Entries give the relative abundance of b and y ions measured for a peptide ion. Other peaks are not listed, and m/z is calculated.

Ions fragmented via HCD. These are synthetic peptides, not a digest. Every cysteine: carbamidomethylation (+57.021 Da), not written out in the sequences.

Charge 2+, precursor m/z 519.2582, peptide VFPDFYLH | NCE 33
peak(156.0768, 79) [y1] peak(247.1441, 23) [b2] peak(269.1608, 37) [y2] peak(396.1898, 100) [y6^2+]
peak(432.2242, 15) [y3] peak(469.7240, 5) [y7^2+] peak(579.2925, 35) [y4] peak(694.3195, 50) [y5]
peak(791.3723, 76) [y6] peak(938.4407, 3) [y7]

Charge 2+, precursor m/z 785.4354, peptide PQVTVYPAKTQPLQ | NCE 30
peak(147.0764, 23) [y1] peak(226.1186, 100) [b2] peak(260.1605, 7) [y2] peak(325.1870, 65) [b3]
peak(357.2133, 33) [y3] peak(426.2347, 24) [b4] peak(485.2718, 5) [y4] peak(525.3031, 17) [b5]
peak(586.3195, 2) [y5] peak(607.3324, 1) [b11^2+] peak(623.3455, 3) [y11^2+] peak(655.8588, 1) [b12^2+]
peak(688.3665, 15) [b6] peak(712.4008, 3) [b13^2+] peak(714.4145, 6) [y6] peak(785.4192, 72) [b7]
peak(856.4564, 2) [b8] peak(882.5043, 64) [y8] peak(984.5513, 1) [b9] peak(1045.5676, 45) [y9]
peak(1085.5990, 1) [b10] peak(1144.6361, 10) [y10] peak(1213.6576, 15) [b11] peak(1245.6837, 24) [y11]
peak(1344.7522, 15) [y12]

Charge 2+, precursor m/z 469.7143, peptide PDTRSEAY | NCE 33
peak(182.0812, 61) [y1] peak(213.0870, 13) [b2] peak(253.1183, 13) [y2] peak(279.1375, 2) [b5^2+]
peak(343.6588, 32) [b6^2+] peak(379.1774, 23) [b7^2+] peak(557.2678, 2) [b5] peak(625.2940, 4) [y5]
peak(686.3104, 47) [b6] peak(726.3417, 64) [y6] peak(757.3475, 39) [b7] peak(841.3687, 100) [y7]